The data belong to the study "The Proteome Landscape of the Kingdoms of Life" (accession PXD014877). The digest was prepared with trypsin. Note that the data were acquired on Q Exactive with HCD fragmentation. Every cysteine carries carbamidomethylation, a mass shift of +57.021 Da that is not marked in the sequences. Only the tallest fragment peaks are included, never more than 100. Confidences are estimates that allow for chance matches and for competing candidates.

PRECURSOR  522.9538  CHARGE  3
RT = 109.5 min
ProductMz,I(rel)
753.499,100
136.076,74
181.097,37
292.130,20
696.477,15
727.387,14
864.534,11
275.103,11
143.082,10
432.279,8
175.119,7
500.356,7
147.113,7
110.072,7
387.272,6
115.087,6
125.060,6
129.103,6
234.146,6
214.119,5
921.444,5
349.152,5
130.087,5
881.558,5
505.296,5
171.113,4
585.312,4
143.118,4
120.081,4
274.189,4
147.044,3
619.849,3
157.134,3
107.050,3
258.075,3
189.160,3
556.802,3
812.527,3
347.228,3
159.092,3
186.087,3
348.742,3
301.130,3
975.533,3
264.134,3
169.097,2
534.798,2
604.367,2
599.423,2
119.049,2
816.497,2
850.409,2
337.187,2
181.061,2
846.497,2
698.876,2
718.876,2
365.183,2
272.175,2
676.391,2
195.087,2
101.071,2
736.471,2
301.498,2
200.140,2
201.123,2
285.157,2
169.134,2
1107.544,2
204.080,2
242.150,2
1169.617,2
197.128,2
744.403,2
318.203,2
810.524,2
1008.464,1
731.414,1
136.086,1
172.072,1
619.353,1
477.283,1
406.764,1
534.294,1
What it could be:
- IGNIGHEEISAVLSK, high, 90%
Molecular formula: C68H115N19O23
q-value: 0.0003
Taxon: Gallus gallus
Observed mass: 1565.840 Da
Order not shown by the fragments: S10-V12
Assigned peaks: 727.39 [y_14++]; 147.11 [y_1]; 110.07 [imm. H]; 129.10 [y_1-H2O]; 234.15 [y_2]; 130.09 [y_1-NH3]; 171.11 [b_2]; 585.31 [y_11++]; 143.12 [a_2]; 556.80 [y_10++]; 347.23 [y_3]; 975.53 [y_9]; 604.37 [y_6]; 850.41 [b_8]; 846.50 [y_8]; 698.88 [y_13++]; 718.88 [y_14-NH3++]; 285.16 [b_3]; 1169.62 [y_11]